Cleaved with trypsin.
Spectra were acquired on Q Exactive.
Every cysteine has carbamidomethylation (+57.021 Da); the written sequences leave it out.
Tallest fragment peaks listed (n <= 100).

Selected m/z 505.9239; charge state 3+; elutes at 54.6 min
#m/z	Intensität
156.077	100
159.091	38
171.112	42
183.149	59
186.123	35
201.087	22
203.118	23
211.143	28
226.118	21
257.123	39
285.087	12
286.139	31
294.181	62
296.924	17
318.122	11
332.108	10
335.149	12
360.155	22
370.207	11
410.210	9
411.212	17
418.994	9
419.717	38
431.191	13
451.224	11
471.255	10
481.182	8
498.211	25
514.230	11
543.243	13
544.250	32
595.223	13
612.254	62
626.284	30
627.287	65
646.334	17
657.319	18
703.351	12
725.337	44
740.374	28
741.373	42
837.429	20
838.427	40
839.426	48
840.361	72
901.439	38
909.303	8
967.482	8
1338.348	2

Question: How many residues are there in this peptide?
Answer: Peptide length = 13 residues.

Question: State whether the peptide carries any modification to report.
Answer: No modifications to list.

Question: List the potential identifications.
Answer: GKWDKPFDATLTH
Assignment confidence: near certain, 99%

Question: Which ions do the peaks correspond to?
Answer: 156.077 = y1, 159.091 = W immonium, 186.123 = b2, 257.123 = y2, 360.155 = internal-PFD, 370.207 = y3, 431.191 = internal-PFDA, 451.224 = y8^2, 471.255 = y4, 657.319 = y6, 901.439 = y8

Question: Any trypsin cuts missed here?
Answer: The peptide has 1, after K2.

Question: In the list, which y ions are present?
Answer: y1, y2, y3, y4, y6 and y8.

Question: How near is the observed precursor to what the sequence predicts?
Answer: Taking 505.9245 as the calculated m/z, the error equals -1.3 ppm.

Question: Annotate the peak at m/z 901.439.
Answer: m/z 901.439 is due to y8, that is, the last 8 residues (PFDATLTH), charge 1+.